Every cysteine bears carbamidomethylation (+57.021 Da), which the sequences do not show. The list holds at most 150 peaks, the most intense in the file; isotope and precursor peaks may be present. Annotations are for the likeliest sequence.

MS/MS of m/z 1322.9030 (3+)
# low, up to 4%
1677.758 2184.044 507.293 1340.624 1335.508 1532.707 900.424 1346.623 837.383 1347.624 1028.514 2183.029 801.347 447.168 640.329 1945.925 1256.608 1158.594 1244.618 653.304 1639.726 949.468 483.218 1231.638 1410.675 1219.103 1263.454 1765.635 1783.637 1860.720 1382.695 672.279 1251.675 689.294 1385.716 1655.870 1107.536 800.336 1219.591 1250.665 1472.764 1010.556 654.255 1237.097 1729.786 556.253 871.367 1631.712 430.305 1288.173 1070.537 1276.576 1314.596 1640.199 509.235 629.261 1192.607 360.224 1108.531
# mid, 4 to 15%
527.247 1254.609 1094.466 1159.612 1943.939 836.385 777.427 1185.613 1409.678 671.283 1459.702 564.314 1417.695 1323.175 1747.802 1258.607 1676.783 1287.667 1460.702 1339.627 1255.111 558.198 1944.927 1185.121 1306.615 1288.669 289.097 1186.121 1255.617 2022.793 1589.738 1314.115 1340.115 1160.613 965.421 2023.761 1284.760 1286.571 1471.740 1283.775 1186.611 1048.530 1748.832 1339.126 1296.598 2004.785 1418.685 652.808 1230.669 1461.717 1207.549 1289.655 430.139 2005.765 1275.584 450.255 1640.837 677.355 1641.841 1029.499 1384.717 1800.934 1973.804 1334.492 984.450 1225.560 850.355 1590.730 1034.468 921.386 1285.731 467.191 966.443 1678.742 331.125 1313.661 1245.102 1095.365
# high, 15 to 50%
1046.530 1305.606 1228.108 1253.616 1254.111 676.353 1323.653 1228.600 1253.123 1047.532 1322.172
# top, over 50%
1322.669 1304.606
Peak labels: 450.255: y4 | 676.353: y6 +PE | 836.385: y7 +C | 965.421: y8 +E | 483.218: y8++ | 1094.466: y9 +E | 1207.549: y10 +I | 1304.606: y11 +P | 652.808: y11++ | 1417.695: y12 +I | 1532.707: y13 +D | 1589.738: y14 +G | 1676.783: y15 +S | 1747.802: y16 +A | 1943.939: y18 +PV | 2183.029: y21 +PAA | 689.294: b6 | 1783.637: b15 | 2022.793: b18 +PAA | 1729.786: y16-H2O | 430.139: b4-H2O | 558.198: b5-H2O | 671.283: b6-H2O | 1765.635: b15-H2O | 2004.785: b18-H2O | 331.125: int ASGD | 447.168: int GTCQ | 507.293: int PAAPVA | 527.247: int PVASGD | 629.261: int PIEEC | 653.304: y11++ isotope | 677.355: y6 isotope | 837.383: y7 isotope | 1305.606: y11 isotope | 1306.615: y11 2nd isotope | 1590.730: y14 isotope | 1944.927: y18 isotope | 1945.925: y18 2nd isotope | 2184.044: y21 isotope
Peptide call: EGTCQLGDQCCYSHSPAAPVASGDIPIEECPETTTK at M+1
Confidence: fairly confident, 85%
Next best: none close
Modifications: only the fixed ones
Intensity explained: 30%
Bond coverage: 15 of 35
Protein match: tRNA (guanine(26)-N(2))-dimethyltransferase (Trmt1, Q3TX08)
Location: 610-645
Organism: Mus musculus
Observed mass: 3965.687 Da (M+1 peak)

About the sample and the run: This one is from Mus musculus. Experimental condition: genotype: wild type. Proteolytic enzyme: trypsin. These are HCD spectra.